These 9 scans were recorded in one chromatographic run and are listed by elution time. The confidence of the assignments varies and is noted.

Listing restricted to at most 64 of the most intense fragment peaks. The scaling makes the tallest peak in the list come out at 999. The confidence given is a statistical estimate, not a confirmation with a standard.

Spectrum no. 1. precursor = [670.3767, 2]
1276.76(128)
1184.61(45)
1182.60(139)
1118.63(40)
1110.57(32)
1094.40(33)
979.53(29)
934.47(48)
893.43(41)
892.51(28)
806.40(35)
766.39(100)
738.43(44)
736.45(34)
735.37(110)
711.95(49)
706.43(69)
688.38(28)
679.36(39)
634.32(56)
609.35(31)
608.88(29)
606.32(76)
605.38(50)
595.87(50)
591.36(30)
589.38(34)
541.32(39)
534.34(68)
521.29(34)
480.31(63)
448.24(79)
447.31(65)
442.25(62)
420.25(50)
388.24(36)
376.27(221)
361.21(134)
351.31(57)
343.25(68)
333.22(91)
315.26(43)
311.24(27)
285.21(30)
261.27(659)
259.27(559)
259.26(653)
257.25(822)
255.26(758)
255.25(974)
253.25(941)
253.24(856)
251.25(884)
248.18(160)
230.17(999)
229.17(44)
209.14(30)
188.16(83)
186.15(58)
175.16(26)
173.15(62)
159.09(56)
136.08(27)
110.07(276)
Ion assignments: y1 +K[+229.1629] 376.27, y2 +A 447.31, y3 +S 534.34, y4 +A 605.38, y5 +T 706.43, y6 +W 892.51, y7 +S 979.53, b1 +[+229.1629]-M 361.21, b2 +S 448.24, b3 +W 634.32, b4 +T 735.37, b5 +A 806.40, b6 +S 893.43, a1 333.22, a2 420.25, a3 606.32, Imm-W 159.09, cleaved tag 230.17
Hits: {"[+229.1629]-MSWTASAK[+229.1629]": "90%"}
Theoretical neutral mass: 1338.7372 Da
Bond coverage: 7 of 7

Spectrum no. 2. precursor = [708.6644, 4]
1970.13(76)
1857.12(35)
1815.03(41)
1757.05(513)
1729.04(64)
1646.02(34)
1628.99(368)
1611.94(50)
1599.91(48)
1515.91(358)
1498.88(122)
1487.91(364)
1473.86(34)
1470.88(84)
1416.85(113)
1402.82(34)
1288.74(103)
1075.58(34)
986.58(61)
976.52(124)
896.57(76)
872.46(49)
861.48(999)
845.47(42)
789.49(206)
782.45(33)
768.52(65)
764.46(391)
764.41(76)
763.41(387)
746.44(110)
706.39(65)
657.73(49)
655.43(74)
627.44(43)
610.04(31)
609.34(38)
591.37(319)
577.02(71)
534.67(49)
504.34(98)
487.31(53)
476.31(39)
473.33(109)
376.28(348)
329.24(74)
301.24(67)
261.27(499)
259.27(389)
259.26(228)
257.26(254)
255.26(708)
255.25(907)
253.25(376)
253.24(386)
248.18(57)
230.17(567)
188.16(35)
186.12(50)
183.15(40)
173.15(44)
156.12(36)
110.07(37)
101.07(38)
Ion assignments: y1 +K[+229.1629] 376.28, y2 +Q 504.34, y3 +S 591.37, y4 +D 706.39, y5 +G 763.41, y7 +NV 976.52, y14^3+ 657.73, b1 +[+229.1629]-V 329.24, b2 +F 476.31, b4 +NR 746.44, b5 +N[+0.9840] 861.48, b8 +SK[+229.1629]P 1402.82, b9 +I 1515.91, b10 +I 1628.99, b11 +Q 1757.05, y2-NH3 487.31, b7-NH3 1288.74, b9-NH3 1498.88, a1 301.24, a9 1487.91, internal-SK[+229.1629]PI 655.43, Imm-Q 101.07, cleaved tag 230.17
Hits: {"[+229.1629]-VFNRN[+0.9840]SK[+229.1629]PIIQVNVGDSQK[+229.1629]": "95%"}
Theoretical neutral mass: 2830.6274 Da
Bond coverage: 14 of 18

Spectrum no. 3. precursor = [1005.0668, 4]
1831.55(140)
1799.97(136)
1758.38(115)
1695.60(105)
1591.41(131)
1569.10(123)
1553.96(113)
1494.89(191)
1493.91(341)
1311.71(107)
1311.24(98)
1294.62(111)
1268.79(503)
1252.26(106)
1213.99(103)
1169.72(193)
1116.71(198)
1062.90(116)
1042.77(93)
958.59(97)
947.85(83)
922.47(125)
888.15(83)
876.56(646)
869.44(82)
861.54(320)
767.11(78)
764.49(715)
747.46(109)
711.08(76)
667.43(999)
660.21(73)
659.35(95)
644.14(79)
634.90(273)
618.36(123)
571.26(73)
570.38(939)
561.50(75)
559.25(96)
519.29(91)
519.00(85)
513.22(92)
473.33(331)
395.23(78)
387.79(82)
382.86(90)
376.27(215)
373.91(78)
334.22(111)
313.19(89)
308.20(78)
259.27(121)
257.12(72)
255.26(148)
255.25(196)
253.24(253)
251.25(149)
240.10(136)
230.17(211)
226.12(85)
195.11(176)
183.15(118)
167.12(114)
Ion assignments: y1 +K[+229.1629] 376.27, y2 +P 473.33, y3 +P 570.38, y4 +P 667.43, y4^2+ 334.22, y5 +P 764.49, y6 +P 861.54, y7 +P 958.59, b3 +[+229.1629]-TST 519.29, b4 +K[+229.1629] 876.56, b7 +PPV 1169.72, b8 +V 1268.79, b8^2+ 634.90, b10 +PQ 1493.91, b10^2+ 747.46, internal-PP-CO 167.12, internal-PP 195.11, internal-PQ 226.12, internal-QQ 257.12, internal-PPL 308.20, internal-PPLS 395.23, internal-PFEAN 559.25, internal-PPVVPQ 618.36, cleaved tag 230.17
Hits: {"[+229.1629]-TSTK[+229.1629]PPVVPQPPLSTPFEANQQQQPPPPPPK[+229.1629]": "90%"}
Theoretical neutral mass: 4016.2344 Da
Bond coverage: 12 of 30

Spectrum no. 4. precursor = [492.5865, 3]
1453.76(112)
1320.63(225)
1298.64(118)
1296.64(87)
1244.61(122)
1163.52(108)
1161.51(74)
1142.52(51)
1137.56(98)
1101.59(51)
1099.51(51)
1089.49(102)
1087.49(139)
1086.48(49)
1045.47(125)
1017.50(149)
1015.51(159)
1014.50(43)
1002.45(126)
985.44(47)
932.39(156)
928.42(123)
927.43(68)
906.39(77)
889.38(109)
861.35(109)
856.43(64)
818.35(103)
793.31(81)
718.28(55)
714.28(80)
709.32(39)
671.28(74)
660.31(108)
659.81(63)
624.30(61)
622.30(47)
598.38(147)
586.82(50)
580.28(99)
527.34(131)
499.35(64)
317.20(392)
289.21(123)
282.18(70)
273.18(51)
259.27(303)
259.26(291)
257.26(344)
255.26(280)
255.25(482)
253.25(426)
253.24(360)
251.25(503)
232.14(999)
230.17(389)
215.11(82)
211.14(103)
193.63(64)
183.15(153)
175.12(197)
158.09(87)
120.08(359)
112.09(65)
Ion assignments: none
Hits: no confident match

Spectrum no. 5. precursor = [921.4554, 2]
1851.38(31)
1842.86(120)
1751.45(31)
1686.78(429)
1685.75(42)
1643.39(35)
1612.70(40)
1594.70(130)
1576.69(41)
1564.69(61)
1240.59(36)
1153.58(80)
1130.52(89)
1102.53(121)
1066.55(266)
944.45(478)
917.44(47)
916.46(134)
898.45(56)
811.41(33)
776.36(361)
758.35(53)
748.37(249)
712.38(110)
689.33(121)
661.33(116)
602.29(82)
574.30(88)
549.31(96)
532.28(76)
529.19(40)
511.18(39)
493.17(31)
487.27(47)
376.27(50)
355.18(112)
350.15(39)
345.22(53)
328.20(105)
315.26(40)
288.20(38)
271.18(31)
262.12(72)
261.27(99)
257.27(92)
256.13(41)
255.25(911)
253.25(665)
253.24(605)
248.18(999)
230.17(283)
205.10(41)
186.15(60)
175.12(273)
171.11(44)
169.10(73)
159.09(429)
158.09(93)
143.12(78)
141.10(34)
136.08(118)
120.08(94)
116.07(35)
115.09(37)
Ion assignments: y1 +R 175.12, y2 +L 288.20, y3 +G 345.22, y5 +GF 549.31, y6 +Y 712.38, y7 +W 898.45, y9 +PA 1066.55, y10 +S 1153.58, b4 602.29, b5 +S 689.33, b6 +S 776.36, b8 +PA 944.45, y1-NH3 158.09, y2-NH3 271.18, y3-NH3 328.20, y5-NH3 532.28, b6-H2O 758.35, a3 487.27, a4 574.30, a5 661.33, a6 748.37, a8 916.46, internal-SPA 256.13, internal-GFG 262.12, internal-PAW 355.18, Imm-F 120.08, Imm-Y 136.08, Imm-W 159.09, cleaved tag 230.17
Hits: {"[+229.1629]-Q[-17.0265]SSSSSPAWYGFGLR": "70%"}

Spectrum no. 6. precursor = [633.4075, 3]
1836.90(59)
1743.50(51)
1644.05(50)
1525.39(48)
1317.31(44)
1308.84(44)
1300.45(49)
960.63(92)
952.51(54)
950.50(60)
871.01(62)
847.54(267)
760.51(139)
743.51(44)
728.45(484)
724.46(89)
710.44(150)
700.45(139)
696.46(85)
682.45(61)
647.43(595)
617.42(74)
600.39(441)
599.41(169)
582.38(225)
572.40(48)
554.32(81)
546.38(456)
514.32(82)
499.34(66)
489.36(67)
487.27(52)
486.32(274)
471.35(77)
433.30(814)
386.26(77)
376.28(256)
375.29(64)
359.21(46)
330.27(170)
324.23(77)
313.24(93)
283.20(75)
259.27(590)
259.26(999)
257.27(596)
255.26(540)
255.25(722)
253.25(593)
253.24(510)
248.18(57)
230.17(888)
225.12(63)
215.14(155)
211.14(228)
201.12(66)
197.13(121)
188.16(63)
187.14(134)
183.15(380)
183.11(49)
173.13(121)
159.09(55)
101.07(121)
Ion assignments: y1 +K[+229.1629] 376.28, y2 +G 433.30, y3 +L 546.38, y4 +T 647.43, y5 +L 760.51, y6 +S 847.54, y7 +L 960.63, b3 +ELK[+229.1629] 600.39, b4 +Q 728.45, b2-H2O 225.12, b3-H2O 582.38, b4-H2O 710.44, b11-H2O^2+ 724.46, a2 215.14, a3 572.40, a4 700.45, internal-PLL 324.23, internal-LK[+229.1629]Q 599.41, internal-LK[+229.1629]QP 696.46, Imm-Q 101.07, cleaved tag 230.17
Hits: {"ELK[+229.1629]QPLLSLTLGK[+229.1629]": "99%"}
Theoretical neutral mass: 1897.2018 Da
Bond coverage: 9 of 12

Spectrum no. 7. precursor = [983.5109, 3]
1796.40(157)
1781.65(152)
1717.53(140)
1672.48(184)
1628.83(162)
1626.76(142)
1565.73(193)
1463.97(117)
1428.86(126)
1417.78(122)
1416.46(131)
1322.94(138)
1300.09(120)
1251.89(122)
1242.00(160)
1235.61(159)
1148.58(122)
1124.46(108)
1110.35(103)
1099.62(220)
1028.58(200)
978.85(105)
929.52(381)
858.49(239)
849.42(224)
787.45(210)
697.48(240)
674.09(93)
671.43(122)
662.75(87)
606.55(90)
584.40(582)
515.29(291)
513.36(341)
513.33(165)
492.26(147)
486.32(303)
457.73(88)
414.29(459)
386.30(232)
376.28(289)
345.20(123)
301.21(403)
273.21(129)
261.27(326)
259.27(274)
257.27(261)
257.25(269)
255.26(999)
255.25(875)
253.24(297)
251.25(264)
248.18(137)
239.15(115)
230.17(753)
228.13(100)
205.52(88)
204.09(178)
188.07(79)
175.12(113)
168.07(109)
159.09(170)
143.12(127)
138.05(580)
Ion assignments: y1 +R 175.12, y5 515.29, y8 +GYN 849.42, y10 +WL 1148.58, y11 +S 1235.61, y14 +SGW 1565.73, b2 +K[+229.1629]Q 486.32, b5 +VSD 787.45, b6 +A 858.49, b7 +A 929.52, b8 +V 1028.58, b9 +A 1099.62, Imm-W 159.09, cleaved tag 230.17
Hits: {"K[+229.1629]QVSDAAVAVQGSGWSWLGYNPVSGR": "80%", "[+229.1629]-KQVSDAAVAVQGSGWSWLGYNPVSGR": "10%"}

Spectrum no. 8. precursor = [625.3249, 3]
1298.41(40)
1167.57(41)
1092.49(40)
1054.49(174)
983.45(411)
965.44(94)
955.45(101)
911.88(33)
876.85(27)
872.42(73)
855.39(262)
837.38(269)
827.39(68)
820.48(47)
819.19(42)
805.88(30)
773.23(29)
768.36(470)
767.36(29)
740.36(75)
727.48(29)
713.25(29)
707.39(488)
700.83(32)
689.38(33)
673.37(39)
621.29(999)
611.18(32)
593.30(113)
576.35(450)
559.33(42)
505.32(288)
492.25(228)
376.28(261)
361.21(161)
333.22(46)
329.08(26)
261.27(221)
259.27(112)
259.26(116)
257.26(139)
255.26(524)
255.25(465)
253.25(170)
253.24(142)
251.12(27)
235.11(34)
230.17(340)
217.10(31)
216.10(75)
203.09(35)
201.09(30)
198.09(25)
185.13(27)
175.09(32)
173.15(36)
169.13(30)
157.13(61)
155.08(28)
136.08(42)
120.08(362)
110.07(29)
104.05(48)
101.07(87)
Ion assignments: y1 +K[+229.1629] 376.28, y2 +E 505.32, y3 +A 576.35, y4 +M 707.39, y5 +I 820.48, b1 +[+229.1629]-M 361.21, b2 +M 492.25, b3 +E 621.29, b4 +F 768.36, b5 +S 855.39, b6 +Q 983.45, b7 +A 1054.49, b8 +I 1167.57, y3-NH3 559.33, y4-H2O 689.38, b5-H2O 837.38, b6-H2O 965.44, a1 333.22, a3 593.30, a4 740.36, a5 827.39, internal-AI-CO 157.13, internal-MA-CO 175.09, internal-AI 185.13, internal-SQ-H2O 198.09, internal-AE 201.09, internal-MA 203.09, internal-SQ 216.10, internal-FS-H2O 217.10, internal-FS 235.11, Imm-Q 101.07, Imm-M 104.05, Imm-F 120.08, cleaved tag 230.17
Hits: {"[+229.1629]-MMEFSQAIMAEK[+229.1629]": "99%"}
Theoretical neutral mass: 1872.9553 Da
Bond coverage: 11 of 11

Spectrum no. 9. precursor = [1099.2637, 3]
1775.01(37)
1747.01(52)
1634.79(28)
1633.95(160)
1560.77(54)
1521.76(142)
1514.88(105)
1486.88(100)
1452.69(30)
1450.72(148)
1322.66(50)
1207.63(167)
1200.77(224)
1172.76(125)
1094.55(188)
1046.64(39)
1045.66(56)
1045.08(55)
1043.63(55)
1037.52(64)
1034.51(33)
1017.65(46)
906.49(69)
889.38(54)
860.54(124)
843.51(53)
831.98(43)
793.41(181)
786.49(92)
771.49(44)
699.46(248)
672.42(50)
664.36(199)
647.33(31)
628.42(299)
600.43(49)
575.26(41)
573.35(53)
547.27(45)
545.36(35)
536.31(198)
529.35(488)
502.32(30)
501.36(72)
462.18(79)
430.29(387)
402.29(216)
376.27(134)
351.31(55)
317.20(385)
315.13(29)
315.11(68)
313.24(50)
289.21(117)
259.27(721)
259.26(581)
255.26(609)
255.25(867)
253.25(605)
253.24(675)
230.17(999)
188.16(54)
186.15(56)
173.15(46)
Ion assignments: y1 +K[+229.1629] 376.27, y2 +C[+57.0215] 536.31, y3 +Q 664.36, y4 +E 793.41, y5 +L 906.49, y7 +GM 1094.55, y8 +I 1207.63, y9 +D 1322.66, y11 +GA 1450.72, y12 +A 1521.76, b1 +[+229.1629]-S 317.20, b2 +I 430.29, b3 +V 529.35, b4 +V 628.42, b5 +A 699.46, b6 +S 786.49, b7 +G 843.51, b8 +K[+229.1629] 1200.77, b11 +PGC[+57.0215] 1514.88, b13 +FI 1775.01, b17^2+ 1045.08, y3-NH3 647.33, a1 289.21, a2 402.29, a3 501.36, a4 600.43, a11 1486.88, internal-PGC[+57.0215] 315.11, internal-AGAD 315.13, internal-PGC[+57.0215]F 462.18, internal-SGK[+229.1629] 502.32, internal-ASGK[+229.1629] 573.35, internal-PGC[+57.0215]FI 575.26, cleaved tag 230.17
Hits: {"[+229.1629]-SIVVASGK[+229.1629]PGC[+57.0215]FIAGADIGMLEQC[+57.0215]K[+229.1629]": "99%"}
Theoretical neutral mass: 3294.7747 Da
Bond coverage: 19 of 24

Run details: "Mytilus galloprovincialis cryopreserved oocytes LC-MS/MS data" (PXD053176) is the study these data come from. This sample is of Mytilus galloprovincialis origin. Sample details: material: oocytes; multiplexed conditions: seawater control, DMSO 1.5 M, ethylene glycol 1.5 M, each cryoprotectant with flash freezing or monitored slow freezing; fraction: 7. The protein sample was treated with trypsin for digestion. Acquisition was done on LTQ Orbitrap Elite.